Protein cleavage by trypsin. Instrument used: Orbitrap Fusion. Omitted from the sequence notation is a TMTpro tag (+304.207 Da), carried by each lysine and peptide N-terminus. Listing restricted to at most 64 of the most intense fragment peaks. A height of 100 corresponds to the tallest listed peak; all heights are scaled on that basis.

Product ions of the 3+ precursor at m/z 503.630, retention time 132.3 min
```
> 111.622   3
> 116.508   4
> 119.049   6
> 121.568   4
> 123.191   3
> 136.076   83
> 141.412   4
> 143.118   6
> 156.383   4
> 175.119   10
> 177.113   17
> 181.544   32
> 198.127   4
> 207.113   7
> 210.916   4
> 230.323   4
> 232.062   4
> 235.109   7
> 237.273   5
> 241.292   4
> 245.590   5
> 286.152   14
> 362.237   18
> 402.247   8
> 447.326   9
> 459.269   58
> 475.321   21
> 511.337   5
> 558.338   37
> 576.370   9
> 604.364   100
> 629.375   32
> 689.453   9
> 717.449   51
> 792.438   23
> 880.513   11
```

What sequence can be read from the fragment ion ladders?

Precursor (3+) at m/z 503.630: neutral mass 1507.868 Da.

In the y series, reading runs from the C-terminus and begins at water plus a proton (19.018):
y1 175.119: +156.101 = R
y3 402.247: +227.128 = a gap consistent with A + R, or L/I + N, or Q + V
y4 459.269: +57.022 = G
y5 558.338: +99.069 = V
y6 629.375: +71.037 = A
y7 792.438: +163.063 = Y
Final y -> MH+: 716.44 = an open gap

b series (read from the N-terminus; start 1.007, a proton):
b1 362.237: +361.230 = G with the terminal +304.21
b2 475.321: +113.084 = L/I
b3 604.364: +129.043 = E
b4 717.449: +113.085 = L/I
b5 880.513: +163.064 = Y

Together the steps give GLELYAVG<227.128>R, with each open stretch written as its mass. Any L could be I.

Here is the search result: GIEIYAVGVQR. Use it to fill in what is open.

227.128: VQ, 227.127 by calculation
Total: 1507.868 Da calculated, 1507.868 Da from the precursor.

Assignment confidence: 0.99
Peak annotations:
175.119  y1
402.247  y3
459.269  y4
558.338  y5
629.375  y6
792.438  y7
362.237  b1
475.321  b2
604.364  b3
717.449  b4
880.513  b5
286.152  y2-17
447.326  a2
576.370  a3
689.453  a4
207.113  int YA-28
235.109  int YA
136.076  immonium Y